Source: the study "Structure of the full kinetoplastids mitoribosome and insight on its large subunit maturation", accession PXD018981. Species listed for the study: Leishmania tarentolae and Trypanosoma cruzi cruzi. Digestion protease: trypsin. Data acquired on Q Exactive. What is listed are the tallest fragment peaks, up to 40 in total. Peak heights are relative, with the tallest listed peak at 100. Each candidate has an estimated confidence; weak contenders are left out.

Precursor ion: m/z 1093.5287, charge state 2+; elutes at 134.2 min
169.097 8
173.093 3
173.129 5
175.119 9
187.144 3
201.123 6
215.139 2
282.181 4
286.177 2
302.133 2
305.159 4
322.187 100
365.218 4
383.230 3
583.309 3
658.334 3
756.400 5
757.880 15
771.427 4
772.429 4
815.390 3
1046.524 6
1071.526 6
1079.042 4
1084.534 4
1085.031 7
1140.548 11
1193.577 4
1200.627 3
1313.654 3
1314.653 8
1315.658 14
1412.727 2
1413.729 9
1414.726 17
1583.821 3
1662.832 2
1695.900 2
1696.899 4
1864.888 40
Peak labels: y1 +R at 175.119; y2 +F at 322.187; y9 at 1140.548; y12^2 +FAR at 757.880; y13^2 +D at 815.390; b2 +TV at 201.123; b9 at 1046.524; b14 at 1662.832; b16 +SD at 1864.888; y2-NH3 at 305.159; a2 at 173.129; p-H2O^2 at 1084.534; p-NH3^2 at 1085.031; internal VSD at 302.133
Proposed sequence: TVLNEDFARPSFWVSDFR (80%)
Observed mass: 2185.043 Da